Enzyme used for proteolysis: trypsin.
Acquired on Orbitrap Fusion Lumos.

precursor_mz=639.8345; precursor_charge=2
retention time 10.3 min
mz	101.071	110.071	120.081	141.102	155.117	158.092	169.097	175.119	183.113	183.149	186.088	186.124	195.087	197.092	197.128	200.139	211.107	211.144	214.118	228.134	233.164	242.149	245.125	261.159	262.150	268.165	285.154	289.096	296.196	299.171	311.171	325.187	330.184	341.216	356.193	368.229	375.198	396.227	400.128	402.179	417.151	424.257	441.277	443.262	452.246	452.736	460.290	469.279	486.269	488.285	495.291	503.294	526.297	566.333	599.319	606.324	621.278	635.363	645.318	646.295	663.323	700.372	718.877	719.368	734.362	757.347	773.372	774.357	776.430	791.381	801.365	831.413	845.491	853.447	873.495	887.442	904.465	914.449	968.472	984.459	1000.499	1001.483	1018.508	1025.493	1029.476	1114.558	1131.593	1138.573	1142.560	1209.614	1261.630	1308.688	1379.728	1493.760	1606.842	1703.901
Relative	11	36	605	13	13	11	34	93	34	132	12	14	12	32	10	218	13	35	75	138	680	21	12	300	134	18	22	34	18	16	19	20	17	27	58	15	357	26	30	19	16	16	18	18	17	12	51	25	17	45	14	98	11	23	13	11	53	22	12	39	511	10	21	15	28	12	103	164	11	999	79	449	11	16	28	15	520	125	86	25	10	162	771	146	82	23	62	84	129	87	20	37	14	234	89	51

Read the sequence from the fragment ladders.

Converting the precursor at m/z 639.8345 (2+) to neutral mass gives 1277.654 Da.

Reading from the C-terminal end, the y series starts at water plus a proton (19.018):
y1 175.119: +156.101 = R
y2 262.150: +87.031 = S
y4 503.294: +241.144 = tentatively L/I + Q, order unknown
y5 663.323: +160.029 = C(+57.02)
y6 791.381: +128.058 = Q
y7 904.465: +113.084 = L/I
y8 1018.508: +114.043 = N
y9 1131.593: +113.085 = L/I
What is left from the last y ion to MH+: 147.07 = F

b ions: N-terminus first, starting mass one proton (1.007):
b2 261.159: +260.152 = tentatively F + L/I, order unknown
b3 375.198: +114.039 = N
b4 488.285: +113.087 = L/I

Combined: FLNLQC(cam){241.144}SR. These steps give only the mass of each gap. L is written for L/I.

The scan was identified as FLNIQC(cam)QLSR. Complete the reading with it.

Gap 241.144 -> QL (241.143)
Peptide mass: 1277.655 Da (calculated).

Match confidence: 0.99
Peaks accounted for: y1 +R (175.119), y2 +S (262.150), y4 +QL (503.294), y5 +C(cam) (663.323), y6 +Q (791.381), y7 +I (904.465), y7(2+) (452.736), y8 +N (1018.508), y9 +L (1131.593), b2 +FL (261.159), b3 +N (375.198), b4 +I (488.285), y1-NH3 (158.092), y2-NH3 (245.125), y4-NH3 (486.269), y5-H2O (645.318), y5-NH3 (646.295), y6-H2O (773.372), y6-NH3 (774.357), y7-NH3 (887.442), y8-NH3 (1001.483), y9-NH3 (1114.558), b5-NH3 (599.319), b8-NH3 (1000.499), a2 (233.164), a4 (460.290), internal LN-CO (200.139), internal LN (228.134), internal IQ (242.149), internal QC(cam) (289.096), internal LNI (341.216), internal NIQ (356.193), internal IQC(cam) (402.179), internal QC(cam)Q (417.151), internal LNIQ (469.279), Imm-Q (101.071), Imm-F (120.081)
Probable second peptide in the scan: VNPLGGAVALGHPLGC(cam)TGAR/3 at m/z 639.67, with b2 (214.118), b3 (311.171), b4 (424.257), y6 (621.278), y7 (734.362), y8 (831.413), y9 (968.472), y10 (1025.493), y11 (1138.573), y12 (1209.614), y13 (1308.688), y16 (1493.760), y17 (1606.842), y18 (1703.901)